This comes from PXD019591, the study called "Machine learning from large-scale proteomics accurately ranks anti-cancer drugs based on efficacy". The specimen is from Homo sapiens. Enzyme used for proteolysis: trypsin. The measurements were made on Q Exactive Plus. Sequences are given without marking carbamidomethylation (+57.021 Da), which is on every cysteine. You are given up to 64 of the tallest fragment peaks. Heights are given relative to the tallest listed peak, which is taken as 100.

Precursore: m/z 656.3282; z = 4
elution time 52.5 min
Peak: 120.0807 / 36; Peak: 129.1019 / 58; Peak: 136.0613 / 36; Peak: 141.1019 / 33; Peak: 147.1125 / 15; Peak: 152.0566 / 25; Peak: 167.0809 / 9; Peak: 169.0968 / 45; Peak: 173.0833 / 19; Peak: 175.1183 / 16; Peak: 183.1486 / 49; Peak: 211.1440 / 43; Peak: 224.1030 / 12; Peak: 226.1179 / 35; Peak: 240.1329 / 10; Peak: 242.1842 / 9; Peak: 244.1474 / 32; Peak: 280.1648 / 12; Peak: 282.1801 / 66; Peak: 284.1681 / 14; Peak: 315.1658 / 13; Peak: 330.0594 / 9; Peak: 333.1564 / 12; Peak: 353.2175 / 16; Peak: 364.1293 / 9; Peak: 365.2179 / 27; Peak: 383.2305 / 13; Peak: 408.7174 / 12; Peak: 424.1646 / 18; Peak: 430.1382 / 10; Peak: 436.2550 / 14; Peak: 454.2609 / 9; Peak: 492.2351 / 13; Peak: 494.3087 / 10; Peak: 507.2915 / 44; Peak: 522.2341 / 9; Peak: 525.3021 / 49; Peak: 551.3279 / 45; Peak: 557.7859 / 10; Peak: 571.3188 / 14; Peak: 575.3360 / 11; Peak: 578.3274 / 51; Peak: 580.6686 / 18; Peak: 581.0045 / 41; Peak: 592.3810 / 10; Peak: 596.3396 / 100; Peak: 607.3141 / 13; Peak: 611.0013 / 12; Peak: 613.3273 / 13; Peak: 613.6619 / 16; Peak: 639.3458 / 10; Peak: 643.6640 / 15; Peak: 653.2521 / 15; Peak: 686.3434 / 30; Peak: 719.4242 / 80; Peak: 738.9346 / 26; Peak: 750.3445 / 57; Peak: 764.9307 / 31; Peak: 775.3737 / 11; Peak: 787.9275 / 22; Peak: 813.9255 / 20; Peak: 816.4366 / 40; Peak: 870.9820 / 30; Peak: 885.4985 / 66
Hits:
1) APLATAAPPCS[Phospho]PLLKAPS[Phospho]PAGPLHK (0.99)
Modifications: phosphorylation on S11 and phosphorylation on S18
Chemical formula: C112H186N30O36P2S
Theoretical neutral mass: 2621.2842 Da
Intensity explained: 56%
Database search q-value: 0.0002
Source protein: CCAAT/enhancer-binding protein epsilon (CEBPE, Q15744)
Protein positions: 171-195
Species: Homo sapiens
Neutral mass: 2621.284 Da
Stretches of unproven order: A1-P2, P8-A16, P17-S18, P19-A20, P22-L23
Assigned peaks:
- 147.1125: y1
- 284.1681: y2
- 494.3087: y4
- 551.3279: y5
- 719.4242: y7
- 492.2351: y9²⁺
- 169.0968: b2
- 282.1801: b3
- 353.2175: b4
- 454.2609: b5
- 525.3021: b6
- 596.3396: b7
- 129.1019: y1-H2O
- 885.4985: y9-H3PO4
- 639.3458: y12-H2O²⁺
- 787.9275: y15-H3PO4²⁺
- 436.2550: b5-H2O
- 507.2915: b6-H2O
- 578.3274: b7-H2O
- 141.1019: a2
- 183.1486: internal PL-CO
- 211.1440: internal PL
- 226.1179: internal PAG
- 240.1329: internal AAP
- 242.1842: internal LK
- 315.1658: internal ATAA
- 383.2305: internal PLAT